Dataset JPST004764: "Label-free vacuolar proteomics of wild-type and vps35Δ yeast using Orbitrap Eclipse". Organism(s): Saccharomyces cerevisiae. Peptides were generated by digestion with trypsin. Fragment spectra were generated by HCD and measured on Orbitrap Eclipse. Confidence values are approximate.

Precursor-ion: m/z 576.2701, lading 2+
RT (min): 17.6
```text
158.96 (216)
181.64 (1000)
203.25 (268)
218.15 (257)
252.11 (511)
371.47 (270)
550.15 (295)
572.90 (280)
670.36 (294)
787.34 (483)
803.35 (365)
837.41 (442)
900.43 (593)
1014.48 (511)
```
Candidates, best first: {"HNISGYMMAK": 0.99}
Modified residues: none
Molecular formula: C49H78N14O14S2
Calculated monoisotopic mass: 1150.5263 Da
Precursor error: -0.6 ppm
Explained intensity: 47%
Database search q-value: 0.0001
Source protein: N-terminal acetyltransferase B complex catalytic subunit NAT3 (NAT3, Q06504)
Protein's organism: Saccharomyces cerevisiae
Observed mass: 1150.526 Da
Order not shown by the fragments: S4-M7, A9-K10
Labelled peaks: 218.15 (y2), 252.11 (b2), 787.34 (y7), 803.35 (b7), 900.43 (y8), 1014.48 (y9)